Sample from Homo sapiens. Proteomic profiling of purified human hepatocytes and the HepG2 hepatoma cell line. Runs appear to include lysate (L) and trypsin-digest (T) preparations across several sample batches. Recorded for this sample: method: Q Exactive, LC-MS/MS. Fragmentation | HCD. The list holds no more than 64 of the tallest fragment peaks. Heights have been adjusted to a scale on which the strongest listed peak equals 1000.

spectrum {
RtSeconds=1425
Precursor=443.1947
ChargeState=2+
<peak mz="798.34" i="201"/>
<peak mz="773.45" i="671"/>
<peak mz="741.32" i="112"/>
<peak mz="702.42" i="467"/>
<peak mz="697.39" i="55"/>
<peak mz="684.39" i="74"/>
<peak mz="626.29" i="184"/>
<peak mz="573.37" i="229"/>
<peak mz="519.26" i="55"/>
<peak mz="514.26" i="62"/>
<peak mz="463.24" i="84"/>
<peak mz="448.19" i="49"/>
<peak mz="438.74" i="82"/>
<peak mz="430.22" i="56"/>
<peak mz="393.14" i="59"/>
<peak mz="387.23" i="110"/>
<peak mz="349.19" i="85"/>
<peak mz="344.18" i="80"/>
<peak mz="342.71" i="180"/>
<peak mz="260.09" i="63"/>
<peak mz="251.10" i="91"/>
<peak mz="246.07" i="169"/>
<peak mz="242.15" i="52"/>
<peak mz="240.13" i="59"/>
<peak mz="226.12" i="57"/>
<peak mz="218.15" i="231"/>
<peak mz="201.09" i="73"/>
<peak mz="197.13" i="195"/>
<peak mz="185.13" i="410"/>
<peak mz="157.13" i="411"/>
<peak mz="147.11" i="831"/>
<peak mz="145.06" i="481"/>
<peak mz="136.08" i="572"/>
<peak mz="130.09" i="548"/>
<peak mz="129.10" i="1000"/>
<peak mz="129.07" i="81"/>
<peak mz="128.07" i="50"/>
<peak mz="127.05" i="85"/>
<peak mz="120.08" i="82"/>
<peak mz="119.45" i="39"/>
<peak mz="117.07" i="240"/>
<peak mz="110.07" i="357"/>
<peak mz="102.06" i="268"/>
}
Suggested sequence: SGDYNMAK
How sure: confident
Also possible: none in contention
Molecular formula: C36H56N10O14S | Precursor mass error: +5.7 ppm | Intensity explained: 51% | Bond coverage: 7 of 7 | Measured neutral mass: 884.375 Da
Identified fragments: 147.11 (y1), 218.15 (y2), 349.19 (y3), 463.24 (y4), 626.29 (y5), 741.32 (y6), 798.34 (y7), 145.06 (b2), 260.09 (b3), 129.10 (y1-H2O), 130.09 (y1-NH3), 127.05 (b2-H2O), 117.07 (a2), 393.14 (internal DYN), 136.08 (immonium Y)